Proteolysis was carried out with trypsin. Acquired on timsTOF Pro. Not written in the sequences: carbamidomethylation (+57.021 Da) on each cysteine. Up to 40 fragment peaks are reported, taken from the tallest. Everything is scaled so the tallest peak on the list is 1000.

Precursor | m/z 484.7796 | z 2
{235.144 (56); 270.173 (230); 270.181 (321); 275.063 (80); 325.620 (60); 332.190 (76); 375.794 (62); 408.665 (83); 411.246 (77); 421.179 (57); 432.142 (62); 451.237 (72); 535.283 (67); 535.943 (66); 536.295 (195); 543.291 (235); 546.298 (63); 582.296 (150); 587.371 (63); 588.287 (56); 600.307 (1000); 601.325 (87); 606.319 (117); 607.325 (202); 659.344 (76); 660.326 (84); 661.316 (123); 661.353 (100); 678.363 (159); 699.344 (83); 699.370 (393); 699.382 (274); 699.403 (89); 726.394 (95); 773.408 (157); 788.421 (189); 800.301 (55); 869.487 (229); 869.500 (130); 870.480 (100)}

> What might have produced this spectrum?
VGLVGPNGAGK (prob. 99%)

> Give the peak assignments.
  332.190 y4
  543.291 y6
  600.307 y7
  699.382 y8
  869.487 y10
  270.181 b3

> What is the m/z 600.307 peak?
m/z 600.307 represents y7, namely the last 7 residues (GPNGAGK), charge 1+.

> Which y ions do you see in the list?
y4, y6, y7, y8 and y10.

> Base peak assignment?
Identity of m/z 600.307: y7 - the last 7 residues (GPNGAGK), charge 1+.

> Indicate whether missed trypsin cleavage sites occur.
No.